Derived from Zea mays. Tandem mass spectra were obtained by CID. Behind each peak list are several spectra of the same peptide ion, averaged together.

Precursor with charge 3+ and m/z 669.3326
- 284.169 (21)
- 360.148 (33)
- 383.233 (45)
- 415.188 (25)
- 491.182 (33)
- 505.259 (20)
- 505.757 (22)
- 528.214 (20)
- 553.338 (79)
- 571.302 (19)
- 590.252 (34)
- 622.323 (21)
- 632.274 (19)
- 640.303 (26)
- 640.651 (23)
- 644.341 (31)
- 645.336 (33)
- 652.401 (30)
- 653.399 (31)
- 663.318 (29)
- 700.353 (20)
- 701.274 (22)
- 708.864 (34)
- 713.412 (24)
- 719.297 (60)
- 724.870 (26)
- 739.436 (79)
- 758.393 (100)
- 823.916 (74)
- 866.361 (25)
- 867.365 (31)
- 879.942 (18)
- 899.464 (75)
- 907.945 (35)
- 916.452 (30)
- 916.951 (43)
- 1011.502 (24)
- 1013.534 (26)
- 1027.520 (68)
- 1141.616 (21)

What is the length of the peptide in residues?
18 residues in total.

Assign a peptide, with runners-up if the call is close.
SSGQMVEFLQC(+57.02)SVGIVHK (firm)

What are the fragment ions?
284.169 [y2], 360.148 [b4], 383.233 [y3], 491.182 [b5], 505.259 [y9-18^2], 505.757 [y9-17^2], 553.338 [y5], 590.252 [b6], 644.341 [y11^2], 652.401 [y6], 663.318 [p-18^3], 700.353 [y12-17^2], 701.274 [b7-18], 708.864 [y12^2], 719.297 [b7], 739.436 [y7], 758.393 [y13^2], 823.916 [y14^2], 866.361 [b8], 899.464 [y8], 907.945 [y16-17^2], 916.452 [y16^2], 916.951 [y16^2+i], 1027.520 [y9]

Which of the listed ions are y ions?
y2, y3, y5, y6, y7, y8, y9, y11, y12, y13, y14 and y16.

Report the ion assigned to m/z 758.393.
m/z 758.393, ion y13^2, the last 13 residues (VEFLQCSVGIVHK), charge 2+.

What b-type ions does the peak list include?
b4, b5, b6, b7 and b8.